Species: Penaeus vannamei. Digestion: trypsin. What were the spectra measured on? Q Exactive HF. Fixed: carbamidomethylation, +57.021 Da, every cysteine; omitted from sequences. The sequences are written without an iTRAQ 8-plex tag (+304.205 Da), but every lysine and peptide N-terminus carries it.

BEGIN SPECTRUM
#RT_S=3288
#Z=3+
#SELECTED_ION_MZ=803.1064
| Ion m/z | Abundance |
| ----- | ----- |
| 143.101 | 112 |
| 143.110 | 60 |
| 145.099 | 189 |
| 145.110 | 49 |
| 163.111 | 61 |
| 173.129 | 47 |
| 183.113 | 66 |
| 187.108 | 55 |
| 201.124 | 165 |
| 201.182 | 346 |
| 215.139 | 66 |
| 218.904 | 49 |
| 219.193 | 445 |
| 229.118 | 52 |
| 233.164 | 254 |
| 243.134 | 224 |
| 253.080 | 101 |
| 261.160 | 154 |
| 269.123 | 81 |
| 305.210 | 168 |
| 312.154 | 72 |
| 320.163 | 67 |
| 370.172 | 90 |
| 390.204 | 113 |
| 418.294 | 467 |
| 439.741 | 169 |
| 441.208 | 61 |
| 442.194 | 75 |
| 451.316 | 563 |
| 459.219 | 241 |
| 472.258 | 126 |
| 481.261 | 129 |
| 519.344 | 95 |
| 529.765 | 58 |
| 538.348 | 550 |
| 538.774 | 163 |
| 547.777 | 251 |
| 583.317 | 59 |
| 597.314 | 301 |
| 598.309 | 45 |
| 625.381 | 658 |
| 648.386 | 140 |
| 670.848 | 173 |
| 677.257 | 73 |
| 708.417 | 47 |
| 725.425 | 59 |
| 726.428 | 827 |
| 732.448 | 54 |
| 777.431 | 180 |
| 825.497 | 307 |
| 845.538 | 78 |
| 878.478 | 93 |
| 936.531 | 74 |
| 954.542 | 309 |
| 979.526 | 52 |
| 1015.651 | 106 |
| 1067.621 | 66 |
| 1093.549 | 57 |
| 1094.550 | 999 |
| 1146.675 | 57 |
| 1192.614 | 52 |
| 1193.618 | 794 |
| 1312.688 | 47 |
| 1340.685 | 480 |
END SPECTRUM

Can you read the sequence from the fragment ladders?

Neutral precursor mass: 2406.297 Da, from m/z 803.1064 at charge 3+.

y fragments, read from the C-terminus, starting with one water and one proton (19.018):
y1 451.316: +432.298 = K(+304.21)
y2 538.348: +87.032 = S
y3 625.381: +87.033 = S
y4 726.428: +101.047 = T
y5 825.497: +99.069 = V
y6 954.542: +129.045 = E
y7 1067.621: +113.079 = L/I
Gap from the last y ion to MH+: 1339.68 = a gap (residues unknown)

b series, read from the N-terminus, starting from a proton (1.007):
b1 418.294: +417.287 = L/I with the terminal +304.21
b2 519.344: +101.050 = T
b3 648.386: +129.042 = E
b4 777.431: +129.045 = E
b5 878.478: +101.047 = T
b6 979.526: +101.048 = T
b7 1094.550: +115.024 = D
b8 1193.618: +99.068 = V
b9 1340.685: +147.067 = F

So the match is ITEETTDVFIEVTSSK, and its mass works out to 2406.299 Da. These steps cannot tell L from I.

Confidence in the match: 0.99
Fragment ions: 451.316 -> y1, 538.348 -> y2, 625.381 -> y3, 726.428 -> y4, 825.497 -> y5, 954.542 -> y6, 1067.621 -> y7, 418.294 -> b1, 519.344 -> b2, 648.386 -> b3, 777.431 -> b4, 878.478 -> b5, 979.526 -> b6, 1094.550 -> b7, 1193.618 -> b8, 1340.685 -> b9, 708.417 -> y4-H2O, 936.531 -> y6-H2O, 1312.688 -> a9, 173.129 -> internal-VT-CO, 183.113 -> internal-VT-H2O, 201.124 -> internal-VT, 215.139 -> internal-IE-CO, 229.118 -> internal-EV, 233.164 -> internal-FI-CO, 243.134 -> internal-IE, 261.160 -> internal-FI, 390.204 -> internal-FIE, 305.210 -> cleaved tag